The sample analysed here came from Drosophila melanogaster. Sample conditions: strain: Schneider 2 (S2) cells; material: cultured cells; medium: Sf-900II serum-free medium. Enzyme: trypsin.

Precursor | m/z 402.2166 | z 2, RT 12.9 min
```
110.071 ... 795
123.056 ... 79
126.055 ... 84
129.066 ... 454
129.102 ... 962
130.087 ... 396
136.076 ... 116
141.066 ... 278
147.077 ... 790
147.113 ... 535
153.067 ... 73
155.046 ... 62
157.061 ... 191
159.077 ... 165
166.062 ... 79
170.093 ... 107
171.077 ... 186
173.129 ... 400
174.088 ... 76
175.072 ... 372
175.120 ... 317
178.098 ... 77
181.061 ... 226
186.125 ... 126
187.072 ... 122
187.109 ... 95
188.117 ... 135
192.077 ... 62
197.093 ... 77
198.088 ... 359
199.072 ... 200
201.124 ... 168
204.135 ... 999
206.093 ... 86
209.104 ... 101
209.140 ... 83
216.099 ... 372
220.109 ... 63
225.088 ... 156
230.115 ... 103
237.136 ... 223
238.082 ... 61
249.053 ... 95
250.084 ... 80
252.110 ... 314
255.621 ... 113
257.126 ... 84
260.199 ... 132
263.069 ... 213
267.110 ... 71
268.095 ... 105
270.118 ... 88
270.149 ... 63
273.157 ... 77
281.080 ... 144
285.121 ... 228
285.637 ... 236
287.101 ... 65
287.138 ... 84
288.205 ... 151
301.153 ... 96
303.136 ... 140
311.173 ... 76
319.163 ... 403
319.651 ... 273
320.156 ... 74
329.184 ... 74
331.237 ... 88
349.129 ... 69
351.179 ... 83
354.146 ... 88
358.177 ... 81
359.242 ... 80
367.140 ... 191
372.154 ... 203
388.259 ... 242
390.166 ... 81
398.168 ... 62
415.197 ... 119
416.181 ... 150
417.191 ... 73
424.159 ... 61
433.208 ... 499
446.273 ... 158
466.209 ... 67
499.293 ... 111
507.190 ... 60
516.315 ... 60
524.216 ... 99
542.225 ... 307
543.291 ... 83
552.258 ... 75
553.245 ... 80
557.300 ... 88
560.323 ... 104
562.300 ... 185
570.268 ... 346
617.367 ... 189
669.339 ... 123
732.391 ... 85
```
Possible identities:
1) ADTQGAIK - strong, 90%
Intensity explained: 18%
Source protein: peptidylprolyl isomerase (zda, Q7K3D4)
Order not fixed by the main ion series: none
Labelled peaks:
- 129.102: y1-H2O
- 147.113: y1
- 130.087: y1-NH3
- 388.259: y4
- 617.367: y6
- 159.077: a2
- 416.181: b4
- 260.199: y2
- 187.072: b2
- 499.293: y5-NH3
- 331.237: y3
- 732.391: y7
- 398.168: b4-H2O
- 516.315: y5